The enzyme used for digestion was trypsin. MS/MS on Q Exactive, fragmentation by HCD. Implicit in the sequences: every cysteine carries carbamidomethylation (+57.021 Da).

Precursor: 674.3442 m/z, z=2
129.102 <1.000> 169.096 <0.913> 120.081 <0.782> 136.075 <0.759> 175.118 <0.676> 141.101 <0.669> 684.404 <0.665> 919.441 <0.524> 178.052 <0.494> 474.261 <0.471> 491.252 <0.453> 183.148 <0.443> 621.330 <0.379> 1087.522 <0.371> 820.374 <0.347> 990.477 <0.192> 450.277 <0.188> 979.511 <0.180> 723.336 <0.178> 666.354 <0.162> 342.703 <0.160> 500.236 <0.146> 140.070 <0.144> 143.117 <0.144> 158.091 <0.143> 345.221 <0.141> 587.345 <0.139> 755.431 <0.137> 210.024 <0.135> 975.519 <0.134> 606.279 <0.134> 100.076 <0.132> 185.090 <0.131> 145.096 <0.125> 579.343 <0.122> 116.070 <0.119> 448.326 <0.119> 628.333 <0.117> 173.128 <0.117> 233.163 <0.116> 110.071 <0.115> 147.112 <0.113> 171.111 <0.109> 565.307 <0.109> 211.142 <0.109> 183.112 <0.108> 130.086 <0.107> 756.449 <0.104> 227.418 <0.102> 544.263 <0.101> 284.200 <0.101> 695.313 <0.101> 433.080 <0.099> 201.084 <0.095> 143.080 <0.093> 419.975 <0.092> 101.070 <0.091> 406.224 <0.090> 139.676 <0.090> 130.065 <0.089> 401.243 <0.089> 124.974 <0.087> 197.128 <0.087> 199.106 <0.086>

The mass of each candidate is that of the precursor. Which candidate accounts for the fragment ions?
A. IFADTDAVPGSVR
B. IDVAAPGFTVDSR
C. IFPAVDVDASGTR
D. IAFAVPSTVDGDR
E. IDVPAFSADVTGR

Candidate C.

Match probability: 99%
Peak annotations: {"120.081": "immonium F", "158.091": "y1-NH3", "175.118": "y1", "233.163": "a2", "491.252": "y5", "544.263": "y11(2+)", "606.279": "y6", "820.374": "y8", "919.441": "y9", "990.477": "y10", "1087.522": "y11"}